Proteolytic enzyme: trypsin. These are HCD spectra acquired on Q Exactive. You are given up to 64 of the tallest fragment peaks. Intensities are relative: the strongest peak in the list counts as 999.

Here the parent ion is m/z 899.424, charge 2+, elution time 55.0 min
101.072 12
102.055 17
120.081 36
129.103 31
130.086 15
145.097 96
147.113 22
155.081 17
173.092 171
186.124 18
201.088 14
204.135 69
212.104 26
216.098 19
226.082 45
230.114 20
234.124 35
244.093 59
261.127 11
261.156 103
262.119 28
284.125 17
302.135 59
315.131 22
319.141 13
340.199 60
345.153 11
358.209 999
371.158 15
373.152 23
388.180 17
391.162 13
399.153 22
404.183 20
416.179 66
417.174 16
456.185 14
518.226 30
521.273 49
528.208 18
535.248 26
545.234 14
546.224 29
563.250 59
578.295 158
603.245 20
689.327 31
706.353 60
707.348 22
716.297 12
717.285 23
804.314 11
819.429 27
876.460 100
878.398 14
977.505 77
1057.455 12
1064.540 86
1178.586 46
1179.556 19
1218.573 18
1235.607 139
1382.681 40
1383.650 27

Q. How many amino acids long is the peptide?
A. Peptide length = 18 residues.

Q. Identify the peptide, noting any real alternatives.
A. TAENFGNSTGLQGYPGGK [99%]

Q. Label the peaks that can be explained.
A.
y4 358.209
b2 173.092
y6 578.295
y13 1235.607
y3 261.156
y9 876.460
a2 145.097
y11 1064.540
y10 977.505
y2 204.135
b4 416.179
y7 706.353
y4-H2O 340.199
int. EN 244.093
b5 563.250
b3 302.135
y5 521.273
y12 1178.586
int. EN-H2O 226.082
y14 1382.681
immonium F 120.081
int. NF-CO 234.124
y7-NH3 689.327
y1-H2O 129.103
b5-NH3 546.224
int. NF 262.119
int. PGG 212.104
b7-NH3 717.285
int. ENF-H2O 373.152
b4-NH3 399.153
y1 147.113
int. AEN 315.131
b6-NH3 603.245
int. EN-CO 216.098
y13-NH3 1218.573
y2-H2O 186.124
b3-H2O 284.125
immonium E 102.055
b2-H2O 155.081
y1-NH3 130.086
b5-H2O 545.234
int. AE 201.088
int. NFG 319.141
int. ENF 391.162
b7-H2O 716.297
immonium Q 101.072
b8-NH3 804.314

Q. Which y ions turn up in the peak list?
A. y1, y2, y3, y4, y5, y6, y7, y9, y10, y11, y12, y13 and y14.

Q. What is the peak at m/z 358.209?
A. m/z 358.209 represents y4, namely the last 4 residues (PGGK), charge 1+.

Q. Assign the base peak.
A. The peak at m/z 358.209 is y4: the last 4 residues (PGGK), charge 1+.